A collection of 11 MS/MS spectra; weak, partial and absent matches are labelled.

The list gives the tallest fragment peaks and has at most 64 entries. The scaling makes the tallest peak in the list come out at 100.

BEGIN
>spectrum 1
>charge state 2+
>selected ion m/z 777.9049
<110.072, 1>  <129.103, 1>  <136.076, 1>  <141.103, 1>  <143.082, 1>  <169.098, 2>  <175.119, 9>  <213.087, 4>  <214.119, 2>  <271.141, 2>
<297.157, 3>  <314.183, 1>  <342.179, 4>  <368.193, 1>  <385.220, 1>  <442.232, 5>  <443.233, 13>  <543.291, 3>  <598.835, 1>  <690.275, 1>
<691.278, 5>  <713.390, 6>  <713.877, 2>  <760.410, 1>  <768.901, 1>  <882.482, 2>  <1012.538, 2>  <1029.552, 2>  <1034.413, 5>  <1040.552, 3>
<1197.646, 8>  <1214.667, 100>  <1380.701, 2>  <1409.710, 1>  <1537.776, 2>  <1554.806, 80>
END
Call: GAPDPAFSLRPAAER - fairly high, 90%
Formula: C68H107N21O21
Monoisotopic mass: 1553.7950 Da
Ion assignments: y1 175.12 | y5 543.29 | y11 1214.67 | y13²⁺ 713.88 | b14 1380.70 | y8-NH3 882.48 | y9-NH3 1029.55 | y11-NH3 1197.65 | y11-H2O²⁺ 598.84 | y13-NH3 1409.71 | parent-H2O²⁺ 768.90 | parent 1554.81 | int AP-CO 141.10 | int AA 143.08 | int AP 169.10 | int PD 213.09

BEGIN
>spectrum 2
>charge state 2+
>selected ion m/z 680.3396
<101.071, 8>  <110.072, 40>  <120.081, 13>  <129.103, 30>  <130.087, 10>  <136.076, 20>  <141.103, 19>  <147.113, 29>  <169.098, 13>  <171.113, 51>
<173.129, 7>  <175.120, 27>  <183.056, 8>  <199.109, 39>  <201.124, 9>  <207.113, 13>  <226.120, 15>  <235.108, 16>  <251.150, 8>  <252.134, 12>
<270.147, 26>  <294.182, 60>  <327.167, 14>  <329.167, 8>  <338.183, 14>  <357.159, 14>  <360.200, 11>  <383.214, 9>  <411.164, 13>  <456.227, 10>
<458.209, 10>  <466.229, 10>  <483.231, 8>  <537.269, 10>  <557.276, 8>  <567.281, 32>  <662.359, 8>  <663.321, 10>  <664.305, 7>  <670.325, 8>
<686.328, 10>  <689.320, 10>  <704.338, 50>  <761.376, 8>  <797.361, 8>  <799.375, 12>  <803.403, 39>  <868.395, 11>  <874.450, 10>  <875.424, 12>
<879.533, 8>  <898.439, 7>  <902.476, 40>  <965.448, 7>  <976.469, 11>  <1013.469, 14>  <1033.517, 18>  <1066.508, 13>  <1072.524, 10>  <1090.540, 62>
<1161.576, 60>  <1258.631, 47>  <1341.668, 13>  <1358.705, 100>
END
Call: TPAGMVVHTGDFK - high, 99%
Formula: C60H94N16O18S
Monoisotopic mass: 1358.6653 Da
Ion assignments: y1 147.11 | y2 294.18 | y4 466.23 | y5 567.28 | y6 704.34 | y7 803.40 | y8 902.48 | y9 1033.52 | y10 1090.54 | y11 1161.58 | y12 1258.63 | b2 199.11 | b3 270.15 | b4 327.17 | b5 458.21 | b6 557.28 | b11 1066.51 | y1-H2O 129.10 | y1-NH3 130.09 | y6-H2O 686.33 | y10-H2O 1072.52 | b3-H2O 252.13 | a2 171.11 | int PA-CO 141.10 | int PA 169.10 | int PAG 226.12 | int VHT 338.18 | int PAGM 357.16 | int HTGD 411.16 | int PAGMV 456.23 | immonium H 110.07 | immonium F 120.08

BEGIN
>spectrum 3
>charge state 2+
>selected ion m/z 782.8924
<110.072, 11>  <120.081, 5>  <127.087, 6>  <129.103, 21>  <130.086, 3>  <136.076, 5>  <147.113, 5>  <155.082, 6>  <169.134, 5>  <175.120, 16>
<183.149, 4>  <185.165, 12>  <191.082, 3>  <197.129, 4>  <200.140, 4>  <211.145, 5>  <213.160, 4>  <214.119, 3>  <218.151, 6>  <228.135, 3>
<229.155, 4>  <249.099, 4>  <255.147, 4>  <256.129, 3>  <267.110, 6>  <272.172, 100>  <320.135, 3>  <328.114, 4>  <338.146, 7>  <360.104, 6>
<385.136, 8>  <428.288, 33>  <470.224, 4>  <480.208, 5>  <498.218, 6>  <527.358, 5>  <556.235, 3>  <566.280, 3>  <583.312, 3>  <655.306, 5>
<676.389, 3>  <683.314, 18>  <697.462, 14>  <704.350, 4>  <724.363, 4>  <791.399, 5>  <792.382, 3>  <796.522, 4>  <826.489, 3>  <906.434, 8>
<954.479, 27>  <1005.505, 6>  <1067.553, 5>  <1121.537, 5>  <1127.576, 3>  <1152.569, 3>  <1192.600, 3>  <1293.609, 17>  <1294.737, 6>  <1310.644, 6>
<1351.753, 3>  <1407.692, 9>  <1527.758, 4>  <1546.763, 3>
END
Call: GPDDLLPYHLGDPR - fairly high, 90%
Formula: C70H105N19O22
Monoisotopic mass: 1563.7682 Da
Ion assignments: y1 175.12 | y2 272.17 | y8 954.48 | y9 1067.55 | b2 155.08 | b4 385.14 | b5 498.22 | b12 1293.61 | y2-NH3 255.15 | b5-H2O 480.21 | a2 127.09 | a5 470.22 | int LP-CO 183.15 | int LP 211.15 | int PDD 328.11 | int PYHLGD 683.31 | immonium H 110.07 | immonium Y 136.08

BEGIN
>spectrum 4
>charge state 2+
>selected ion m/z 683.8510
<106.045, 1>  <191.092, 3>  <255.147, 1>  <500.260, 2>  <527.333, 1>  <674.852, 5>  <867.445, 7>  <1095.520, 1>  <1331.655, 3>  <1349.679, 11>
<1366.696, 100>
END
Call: QTGGRPAGGGQQPR - low, 60%; else something unlisted - low, 40%
Ion assignments: y9 867.45 | b5 500.26 | b12 1095.52 | y2-NH3 255.15 | parent-H2O²⁺ 674.85 | parent 1366.70

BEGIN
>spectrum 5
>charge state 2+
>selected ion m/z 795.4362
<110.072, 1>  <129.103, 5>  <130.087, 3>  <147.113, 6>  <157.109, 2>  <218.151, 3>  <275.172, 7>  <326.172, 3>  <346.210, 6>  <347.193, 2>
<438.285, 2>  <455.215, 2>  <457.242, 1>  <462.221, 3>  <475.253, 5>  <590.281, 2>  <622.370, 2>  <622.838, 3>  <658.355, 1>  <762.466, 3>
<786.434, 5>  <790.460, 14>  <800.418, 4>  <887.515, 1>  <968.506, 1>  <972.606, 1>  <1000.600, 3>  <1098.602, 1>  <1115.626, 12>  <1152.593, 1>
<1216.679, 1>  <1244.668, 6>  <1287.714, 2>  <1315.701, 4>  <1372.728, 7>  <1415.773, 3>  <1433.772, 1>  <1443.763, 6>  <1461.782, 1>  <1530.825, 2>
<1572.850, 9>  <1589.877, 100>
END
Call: RPLAPSPAPLDEAGAK - high, 99%
Formula: C70H116N20O22
Monoisotopic mass: 1588.8573 Da
Ion assignments: y1 147.11 | y2 218.15 | y3 275.17 | y4 346.21 | y5 475.25 | y6 590.28 | y8 800.42 | y10 968.51 | y12 1152.59 | y15 1433.77 | b4 438.29 | b6 622.37 | b8 790.46 | b9 887.52 | b10 1000.60 | b11 1115.63 | b12 1244.67 | b12²⁺ 622.84 | b13 1315.70 | b13²⁺ 658.36 | b14 1372.73 | b15 1443.76 | y1-H2O 129.10 | y1-NH3 130.09 | y5-H2O 457.24 | b11-NH3 1098.60 | a8 762.47 | a10 972.61 | a12 1216.68 | a13 1287.71 | a15 1415.77 | parent-H2O²⁺ 786.43 | parent 1589.88 | int PLD 326.17 | int PLDE 455.22

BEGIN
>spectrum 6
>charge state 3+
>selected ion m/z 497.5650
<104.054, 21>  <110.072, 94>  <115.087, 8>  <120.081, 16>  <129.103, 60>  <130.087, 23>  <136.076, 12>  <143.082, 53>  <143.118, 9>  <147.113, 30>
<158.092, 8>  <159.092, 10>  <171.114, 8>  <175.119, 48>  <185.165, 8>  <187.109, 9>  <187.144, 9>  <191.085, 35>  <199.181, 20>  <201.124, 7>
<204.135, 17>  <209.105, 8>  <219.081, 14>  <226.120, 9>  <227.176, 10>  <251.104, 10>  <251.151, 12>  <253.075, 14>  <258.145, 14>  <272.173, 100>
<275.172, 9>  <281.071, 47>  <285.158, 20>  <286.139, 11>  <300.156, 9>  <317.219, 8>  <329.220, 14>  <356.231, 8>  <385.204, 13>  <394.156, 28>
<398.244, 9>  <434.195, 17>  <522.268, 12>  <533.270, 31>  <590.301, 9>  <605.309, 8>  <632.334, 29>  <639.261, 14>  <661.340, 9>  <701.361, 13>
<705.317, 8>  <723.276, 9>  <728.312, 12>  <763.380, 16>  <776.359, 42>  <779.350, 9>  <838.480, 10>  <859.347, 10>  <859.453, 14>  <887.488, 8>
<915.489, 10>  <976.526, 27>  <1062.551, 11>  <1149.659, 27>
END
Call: GHGGFNSAMVVSGRD - fairly high, 90%
Formula: C61H95N21O21S
Monoisotopic mass: 1489.6732 Da
Ion assignments: y4 434.20 | y5 533.27 | y6 632.33 | y7 763.38 | b8 728.31 | b9 859.35 | b7-H2O 639.26 | immonium M 104.05 | immonium H 110.07 | immonium F 120.08

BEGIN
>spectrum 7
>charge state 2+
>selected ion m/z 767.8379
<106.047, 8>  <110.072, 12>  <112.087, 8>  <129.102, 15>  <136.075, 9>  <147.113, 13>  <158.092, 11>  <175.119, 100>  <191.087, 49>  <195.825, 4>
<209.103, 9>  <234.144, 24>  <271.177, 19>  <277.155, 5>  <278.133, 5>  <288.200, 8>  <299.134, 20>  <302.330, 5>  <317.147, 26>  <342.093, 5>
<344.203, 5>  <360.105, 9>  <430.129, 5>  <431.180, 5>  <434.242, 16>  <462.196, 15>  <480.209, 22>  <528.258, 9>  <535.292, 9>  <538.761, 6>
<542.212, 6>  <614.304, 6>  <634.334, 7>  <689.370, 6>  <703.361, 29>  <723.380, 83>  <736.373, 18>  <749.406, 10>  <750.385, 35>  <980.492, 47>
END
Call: EDDVTM(+15.99)GHEATVSK - fairly high, 90%
Formula: C61H99N17O27S
Monoisotopic mass: 1533.6617 Da
Ion assignments: y1 147.11 | y2 234.14 | y6 634.33 | y10²⁺ 538.76 | b3 360.11 | y1-H2O 129.10 | b3-H2O 342.09 | b5-H2O 542.21 | immonium H 110.07

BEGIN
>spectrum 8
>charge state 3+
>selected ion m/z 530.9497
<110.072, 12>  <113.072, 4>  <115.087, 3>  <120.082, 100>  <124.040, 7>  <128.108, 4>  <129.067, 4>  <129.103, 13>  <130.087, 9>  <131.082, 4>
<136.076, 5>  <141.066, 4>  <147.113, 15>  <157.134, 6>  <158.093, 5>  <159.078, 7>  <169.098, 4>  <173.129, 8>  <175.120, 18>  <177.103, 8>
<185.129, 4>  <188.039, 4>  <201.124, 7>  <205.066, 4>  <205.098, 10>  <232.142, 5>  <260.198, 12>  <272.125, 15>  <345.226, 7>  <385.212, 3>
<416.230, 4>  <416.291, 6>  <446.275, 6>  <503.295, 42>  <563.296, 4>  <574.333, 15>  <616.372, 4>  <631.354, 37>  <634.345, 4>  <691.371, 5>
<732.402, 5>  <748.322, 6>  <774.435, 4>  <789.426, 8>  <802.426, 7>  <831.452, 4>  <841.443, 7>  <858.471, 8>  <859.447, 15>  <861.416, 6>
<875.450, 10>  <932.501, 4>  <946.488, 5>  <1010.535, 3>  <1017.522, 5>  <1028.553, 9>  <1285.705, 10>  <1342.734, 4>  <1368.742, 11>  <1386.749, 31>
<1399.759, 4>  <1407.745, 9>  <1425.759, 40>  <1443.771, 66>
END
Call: FGTTRPAAGTGAGTGLR - high, 99%
Formula: C67H111N23O22
Monoisotopic mass: 1589.8274 Da
Ion assignments: y1 175.12 | y3 345.23 | y4 446.28 | y5 503.30 | y6 574.33 | y7 631.35 | y8 732.40 | y9 789.43 | y12 1028.55 | y14 1285.71 | y15 1386.75 | y16 1443.77 | b2 205.10 | b5 563.30 | b8 802.43 | b9 859.45 | b11 1017.52 | y1-NH3 158.09 | y12-H2O 1010.54 | y14-H2O²⁺ 634.35 | y15-H2O 1368.74 | y16-H2O 1425.76 | b9-H2O 841.44 | a2 177.10 | a9 831.45 | int AG 129.07 | int GT-CO 131.08 | int GT-H2O 141.07 | int GT 159.08 | int PA 169.10 | int GTTR 416.23 | immonium F 120.08

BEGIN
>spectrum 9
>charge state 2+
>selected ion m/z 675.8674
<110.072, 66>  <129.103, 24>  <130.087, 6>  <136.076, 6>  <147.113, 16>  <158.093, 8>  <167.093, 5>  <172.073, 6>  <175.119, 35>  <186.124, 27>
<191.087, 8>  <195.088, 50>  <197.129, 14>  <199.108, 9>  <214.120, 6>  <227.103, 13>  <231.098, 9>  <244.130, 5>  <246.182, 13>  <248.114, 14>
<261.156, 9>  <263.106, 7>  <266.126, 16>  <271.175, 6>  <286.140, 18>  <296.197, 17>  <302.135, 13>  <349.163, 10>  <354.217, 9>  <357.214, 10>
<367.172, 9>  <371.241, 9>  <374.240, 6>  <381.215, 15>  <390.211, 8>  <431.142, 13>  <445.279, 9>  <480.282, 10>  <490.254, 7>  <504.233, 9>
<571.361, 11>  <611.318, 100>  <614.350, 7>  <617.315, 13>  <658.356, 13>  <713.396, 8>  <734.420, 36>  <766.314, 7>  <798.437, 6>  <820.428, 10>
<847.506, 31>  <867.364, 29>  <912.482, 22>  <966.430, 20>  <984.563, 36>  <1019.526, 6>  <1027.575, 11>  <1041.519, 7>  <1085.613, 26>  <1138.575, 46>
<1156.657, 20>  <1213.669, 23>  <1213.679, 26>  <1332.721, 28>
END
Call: HGATHLYSLPVR - high, 99%
Formula: C61H95N19O16
Monoisotopic mass: 1349.7204 Da
Ion assignments: y1 175.12 | y3 371.24 | y5 571.36 | y6 734.42 | y7 847.51 | y8 984.56 | y9 1085.61 | y10 1156.66 | y11 1213.67 | b2 195.09 | b3 266.13 | b4 367.17 | b5 504.23 | b6 617.32 | y1-NH3 158.09 | y3-NH3 354.22 | b3-H2O 248.11 | b4-H2O 349.16 | a2 167.09 | int PV 197.13 | immonium H 110.07 | immonium Y 136.08

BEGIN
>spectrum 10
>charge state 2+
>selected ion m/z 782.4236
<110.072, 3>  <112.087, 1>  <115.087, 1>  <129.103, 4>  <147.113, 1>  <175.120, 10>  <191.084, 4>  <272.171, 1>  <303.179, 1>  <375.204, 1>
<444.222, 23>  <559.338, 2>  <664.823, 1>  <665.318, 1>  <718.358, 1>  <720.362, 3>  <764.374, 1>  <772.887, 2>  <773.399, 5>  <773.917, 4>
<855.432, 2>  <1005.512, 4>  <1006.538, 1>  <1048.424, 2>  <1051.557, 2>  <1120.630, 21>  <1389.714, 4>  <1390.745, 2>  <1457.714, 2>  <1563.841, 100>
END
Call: VGVFRPLVHDGPDR - low, 60%; else something unlisted - low, 40%
Ion assignments: y1 175.12 | y4 444.22 | y9 1005.51 | b5 559.34 | b10 1120.63 | a2 129.10 | parent-NH3²⁺ 773.92 | parent 1563.84 | immonium H 110.07 | immonium R-NH3 112.09

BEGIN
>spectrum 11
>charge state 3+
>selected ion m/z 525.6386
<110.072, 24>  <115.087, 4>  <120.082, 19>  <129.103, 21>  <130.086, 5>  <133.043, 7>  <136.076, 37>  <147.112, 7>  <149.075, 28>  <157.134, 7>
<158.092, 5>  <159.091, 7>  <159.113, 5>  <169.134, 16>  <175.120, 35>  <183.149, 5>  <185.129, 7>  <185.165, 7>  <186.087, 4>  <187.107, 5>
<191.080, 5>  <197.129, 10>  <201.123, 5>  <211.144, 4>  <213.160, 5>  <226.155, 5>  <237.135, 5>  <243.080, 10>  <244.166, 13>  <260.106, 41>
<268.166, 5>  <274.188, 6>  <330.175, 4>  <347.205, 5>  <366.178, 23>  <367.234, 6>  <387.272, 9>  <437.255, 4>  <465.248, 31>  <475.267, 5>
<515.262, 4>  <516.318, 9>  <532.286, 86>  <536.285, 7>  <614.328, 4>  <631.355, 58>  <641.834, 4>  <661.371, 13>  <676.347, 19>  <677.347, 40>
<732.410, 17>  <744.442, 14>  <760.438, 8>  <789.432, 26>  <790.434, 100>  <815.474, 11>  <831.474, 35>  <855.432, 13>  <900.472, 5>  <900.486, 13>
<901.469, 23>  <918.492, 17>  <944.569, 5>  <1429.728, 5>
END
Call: LDHVPVVAIVGQTAR - high, 99%
Formula: C70H119N21O20
Monoisotopic mass: 1573.8940 Da
Ion assignments: y1 175.12 | y3 347.21 | y4 475.27 | y5 532.29 | y6 631.36 | y7 744.44 | y8 815.47 | b3 366.18 | b4 465.25 | b6 661.37 | b7 760.44 | b8 831.47 | b9 944.57 | y1-NH3 158.09 | y3-NH3 330.18 | y5-NH3 515.26 | y6-NH3 614.33 | a2 201.12 | a4 437.26 | int PVVA 367.23 | immonium H 110.07

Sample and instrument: This sample is of Streptomyces rimosus subsp. rimosus origin. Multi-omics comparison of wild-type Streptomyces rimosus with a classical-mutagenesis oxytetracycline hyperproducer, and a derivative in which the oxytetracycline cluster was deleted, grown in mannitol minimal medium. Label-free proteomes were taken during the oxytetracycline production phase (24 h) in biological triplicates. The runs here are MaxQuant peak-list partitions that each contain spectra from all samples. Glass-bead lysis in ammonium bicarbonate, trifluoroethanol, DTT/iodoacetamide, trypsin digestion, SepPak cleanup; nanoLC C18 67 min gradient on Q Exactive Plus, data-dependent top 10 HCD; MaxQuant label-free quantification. The proteins underwent trypsin digestion. These are deconvoluted peaks, so an ion of higher charge, the precursor included, can appear at its 1+ m/z.